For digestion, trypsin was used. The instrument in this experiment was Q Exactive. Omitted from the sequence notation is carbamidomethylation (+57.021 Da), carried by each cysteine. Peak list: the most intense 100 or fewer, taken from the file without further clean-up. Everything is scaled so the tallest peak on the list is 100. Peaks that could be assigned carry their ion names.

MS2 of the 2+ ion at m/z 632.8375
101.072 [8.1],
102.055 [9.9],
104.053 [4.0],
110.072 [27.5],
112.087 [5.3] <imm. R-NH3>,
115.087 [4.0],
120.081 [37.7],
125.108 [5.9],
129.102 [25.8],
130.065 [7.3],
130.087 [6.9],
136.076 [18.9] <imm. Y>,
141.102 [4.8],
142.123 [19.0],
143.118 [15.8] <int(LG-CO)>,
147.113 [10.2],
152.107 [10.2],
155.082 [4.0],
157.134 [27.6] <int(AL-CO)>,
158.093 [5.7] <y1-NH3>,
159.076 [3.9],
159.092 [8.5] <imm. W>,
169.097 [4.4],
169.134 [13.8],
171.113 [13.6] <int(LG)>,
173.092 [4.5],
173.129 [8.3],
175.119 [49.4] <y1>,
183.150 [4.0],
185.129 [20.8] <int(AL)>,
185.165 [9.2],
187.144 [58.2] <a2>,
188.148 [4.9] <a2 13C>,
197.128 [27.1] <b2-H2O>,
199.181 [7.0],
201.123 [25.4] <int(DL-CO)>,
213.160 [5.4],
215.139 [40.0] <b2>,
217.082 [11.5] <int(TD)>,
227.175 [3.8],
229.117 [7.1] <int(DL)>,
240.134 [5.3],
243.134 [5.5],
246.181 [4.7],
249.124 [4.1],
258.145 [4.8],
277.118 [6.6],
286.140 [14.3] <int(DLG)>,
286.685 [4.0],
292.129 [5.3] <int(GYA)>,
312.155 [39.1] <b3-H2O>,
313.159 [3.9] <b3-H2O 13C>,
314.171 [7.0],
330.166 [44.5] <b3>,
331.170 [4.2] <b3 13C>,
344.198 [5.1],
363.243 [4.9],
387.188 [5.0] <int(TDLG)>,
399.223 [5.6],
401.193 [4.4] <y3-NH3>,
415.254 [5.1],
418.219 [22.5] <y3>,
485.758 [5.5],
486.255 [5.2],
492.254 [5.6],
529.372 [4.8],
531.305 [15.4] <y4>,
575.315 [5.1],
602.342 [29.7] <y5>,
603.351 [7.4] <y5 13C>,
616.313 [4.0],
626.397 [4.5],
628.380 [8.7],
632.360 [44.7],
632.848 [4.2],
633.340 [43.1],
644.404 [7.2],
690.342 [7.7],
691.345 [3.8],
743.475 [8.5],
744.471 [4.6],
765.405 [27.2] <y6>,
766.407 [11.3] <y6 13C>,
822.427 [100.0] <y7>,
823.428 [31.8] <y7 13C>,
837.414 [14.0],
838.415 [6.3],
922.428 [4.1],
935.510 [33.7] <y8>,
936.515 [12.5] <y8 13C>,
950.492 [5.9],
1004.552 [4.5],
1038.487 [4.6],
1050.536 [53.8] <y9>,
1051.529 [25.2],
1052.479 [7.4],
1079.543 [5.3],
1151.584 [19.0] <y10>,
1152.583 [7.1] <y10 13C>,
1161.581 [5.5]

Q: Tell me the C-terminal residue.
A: Arginine [R].

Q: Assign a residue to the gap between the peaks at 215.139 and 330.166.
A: The two peaks differ by 115.027; this matches aspartate (D), residue mass 115.027.

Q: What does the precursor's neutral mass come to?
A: From (m/z − 1.00728) × 2 we get 1263.660 Da.

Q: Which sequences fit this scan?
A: LTDLGYALGWR
Probability correct: 0.99
Next best: none